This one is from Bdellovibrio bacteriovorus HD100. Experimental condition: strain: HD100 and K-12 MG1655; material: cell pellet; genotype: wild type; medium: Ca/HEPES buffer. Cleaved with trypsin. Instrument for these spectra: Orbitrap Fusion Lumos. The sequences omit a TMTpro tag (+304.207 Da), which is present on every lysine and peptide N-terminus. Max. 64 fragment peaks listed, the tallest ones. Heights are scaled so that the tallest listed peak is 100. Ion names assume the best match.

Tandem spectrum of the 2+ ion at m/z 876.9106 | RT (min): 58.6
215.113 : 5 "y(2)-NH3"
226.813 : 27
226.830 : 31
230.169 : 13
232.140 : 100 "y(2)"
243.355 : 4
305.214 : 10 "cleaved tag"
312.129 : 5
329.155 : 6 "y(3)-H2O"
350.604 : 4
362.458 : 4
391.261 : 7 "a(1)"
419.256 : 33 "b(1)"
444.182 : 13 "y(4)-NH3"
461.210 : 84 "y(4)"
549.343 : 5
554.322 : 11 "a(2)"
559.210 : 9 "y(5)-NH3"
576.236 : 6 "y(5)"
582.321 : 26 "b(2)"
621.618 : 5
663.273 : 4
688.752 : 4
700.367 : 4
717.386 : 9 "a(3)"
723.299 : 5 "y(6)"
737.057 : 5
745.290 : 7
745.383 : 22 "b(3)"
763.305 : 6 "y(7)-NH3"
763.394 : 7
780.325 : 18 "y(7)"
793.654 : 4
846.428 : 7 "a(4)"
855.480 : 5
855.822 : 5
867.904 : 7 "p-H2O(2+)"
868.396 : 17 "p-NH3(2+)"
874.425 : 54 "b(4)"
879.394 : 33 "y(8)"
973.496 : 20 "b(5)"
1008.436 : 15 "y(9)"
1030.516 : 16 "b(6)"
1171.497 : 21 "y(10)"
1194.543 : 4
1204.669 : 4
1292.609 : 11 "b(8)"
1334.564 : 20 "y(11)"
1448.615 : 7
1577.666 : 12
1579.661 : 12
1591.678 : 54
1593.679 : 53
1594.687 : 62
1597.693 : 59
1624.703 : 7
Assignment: NYYEVGFDNDGR (confident, 99%)
Backbone bonds with an ion: 9 of 11
Source protein: Xanthine dehydrogenase, C-terminal subunit (xdhB, Q6MJY2)
Position in protein: 273-284
Order taken from the database: N9-D10, G11-R12